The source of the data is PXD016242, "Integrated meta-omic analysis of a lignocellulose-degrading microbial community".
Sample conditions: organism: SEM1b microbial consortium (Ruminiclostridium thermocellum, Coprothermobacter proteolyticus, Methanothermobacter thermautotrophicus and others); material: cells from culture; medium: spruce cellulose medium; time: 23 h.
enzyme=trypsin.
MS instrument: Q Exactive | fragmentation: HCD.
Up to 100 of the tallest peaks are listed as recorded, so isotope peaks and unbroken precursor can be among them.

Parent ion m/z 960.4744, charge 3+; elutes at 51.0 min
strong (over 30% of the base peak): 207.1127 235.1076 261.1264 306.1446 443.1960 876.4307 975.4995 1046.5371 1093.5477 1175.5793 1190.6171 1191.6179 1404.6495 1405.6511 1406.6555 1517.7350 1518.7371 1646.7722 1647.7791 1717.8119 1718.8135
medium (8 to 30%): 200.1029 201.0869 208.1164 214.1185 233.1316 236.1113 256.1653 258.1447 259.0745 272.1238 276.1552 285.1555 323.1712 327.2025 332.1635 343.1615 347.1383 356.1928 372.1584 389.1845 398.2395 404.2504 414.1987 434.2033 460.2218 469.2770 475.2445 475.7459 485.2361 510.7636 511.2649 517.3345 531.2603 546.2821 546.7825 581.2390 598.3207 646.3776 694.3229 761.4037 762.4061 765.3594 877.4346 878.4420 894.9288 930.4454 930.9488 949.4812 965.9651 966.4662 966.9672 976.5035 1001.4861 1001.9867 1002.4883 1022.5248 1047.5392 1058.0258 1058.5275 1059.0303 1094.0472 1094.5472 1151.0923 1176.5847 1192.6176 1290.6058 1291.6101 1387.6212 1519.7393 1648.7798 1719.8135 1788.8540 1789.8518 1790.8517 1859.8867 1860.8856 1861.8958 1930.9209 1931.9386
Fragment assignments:
276.1552,y2
404.2504,y3
517.3345,y4
646.3776,y5
761.4037,y6
876.4307,y7
975.4995,y8
1046.5371,y9
1175.5793,y10
1290.6058,y11
1404.6495,y12
1517.7350,y13
1646.7722,y14
1717.8119,y15
1788.8540,y16
894.9288,y16++
1859.8867,y17
930.4454,y17++
1930.9209,y18
965.9651,y18++
1001.4861,y19++
1058.0258,y20++
1093.5477,y21++
235.1076,b2
306.1446,b3
434.2033,b4
581.2390,b5
694.3229,b6
765.3594,b7
949.4812,b9
258.1447,y2-H2O
1387.6212,y12-NH3
207.1127,a2
200.1029,int AQ
201.0869,int AE
214.1185,int AAA
233.1316,int M[Oxidation]L-CO
256.1653,int ALA
261.1264,int M[Oxidation]L
272.1238,int AAE
285.1555,int AAAA
327.2025,int ALAA
332.1635,int M[Oxidation]LA
343.1615,int IND
347.1383,int AQM[Oxidation]
389.1845,int QM[Oxidation]L
460.2218,int AQM[Oxidation]L
208.1164,a2 iso1
236.1113,b2 iso1
762.4061,y6 iso1
877.4346,y7 iso1
878.4420,y7 iso2
930.9488,y17++ iso1
966.4662,y18++ iso1
966.9672,y18++ iso2
976.5035,y8 iso1
1001.9867,y19++ iso1
1002.4883,y19++ iso2
1047.5392,y9 iso1
1058.5275,y20++ iso1
1059.0303,y20++ iso2
1094.0472,y21++ iso1
1094.5472,y21++ iso2
1176.5847,y10 iso1
1291.6101,y11 iso1
1405.6511,y12 iso1
1406.6555,y12 iso2
1518.7371,y13 iso1
1519.7393,y13 iso2
1647.7791,y14 iso1
1648.7798,y14 iso2
1718.8135,y15 iso1
1719.8135,y15 iso2
1789.8518,y16 iso1
1790.8517,y16 iso2
1860.8856,y17 iso1
1861.8958,y17 iso2
1931.9386,y18 iso1
Interpretation: AYAQM[Oxidation]LALAAAAAEINDEAVDDELKEK
P(correct): 99%
Mods: oxidation on M5 | Elemental formula: C123H199N31O46S | Monoisotopic mass: 2878.3906 Da | Error: +3.7 ppm | Species: Methanothermobacter thermautotrophicus | Residues the ladder does not order: A1-Y2, E26-K27